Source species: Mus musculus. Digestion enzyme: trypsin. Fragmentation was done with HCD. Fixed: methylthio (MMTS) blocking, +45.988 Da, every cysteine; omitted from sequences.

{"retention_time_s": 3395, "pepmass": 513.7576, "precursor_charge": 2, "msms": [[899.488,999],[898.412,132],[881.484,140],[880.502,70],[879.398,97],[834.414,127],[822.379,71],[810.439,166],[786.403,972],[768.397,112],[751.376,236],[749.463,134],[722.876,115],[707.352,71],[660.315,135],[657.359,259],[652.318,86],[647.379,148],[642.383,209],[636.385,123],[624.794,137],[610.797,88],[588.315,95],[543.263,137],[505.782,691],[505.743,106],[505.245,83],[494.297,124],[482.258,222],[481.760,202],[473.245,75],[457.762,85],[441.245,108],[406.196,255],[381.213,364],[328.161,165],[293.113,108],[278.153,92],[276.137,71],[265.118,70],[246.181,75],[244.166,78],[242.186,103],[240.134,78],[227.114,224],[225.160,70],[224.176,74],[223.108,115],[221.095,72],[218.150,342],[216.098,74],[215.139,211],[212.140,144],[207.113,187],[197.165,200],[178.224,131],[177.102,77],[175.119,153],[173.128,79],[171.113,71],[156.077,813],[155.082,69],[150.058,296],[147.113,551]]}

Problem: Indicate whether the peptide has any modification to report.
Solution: Yes, oxidation on M2.

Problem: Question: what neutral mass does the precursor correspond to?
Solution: Computed: 1025.501 Da. Method: (m/z − 1.00728) × 2.

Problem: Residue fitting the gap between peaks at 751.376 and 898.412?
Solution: The difference is 147.036, which corresponds to methionine (M) with oxidation, residue mass 147.035.

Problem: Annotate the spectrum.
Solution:
156.077: y1
751.376: y6
227.114: y2
482.258: precursor-CH4SO(2+) 13C
481.760: precursor-CH4SO(2+)
328.161: y3
212.140: b2-CH4SO
898.412: y7
834.414: y7-CH4SO
441.245: y4
588.315: y5
505.245: precursor-NH3(2+)
276.137: b2

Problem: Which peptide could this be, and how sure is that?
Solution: {"KM[Oxidation]YFLTAH": "99%"}

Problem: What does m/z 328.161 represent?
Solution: m/z 328.161 represents y3, namely the last 3 residues (TAH), charge 1+.

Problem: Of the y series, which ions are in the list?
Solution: y1, y2, y3, y4, y5, y6 and y7.

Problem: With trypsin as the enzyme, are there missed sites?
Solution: Cleavage was missed after K1, for a total of 1.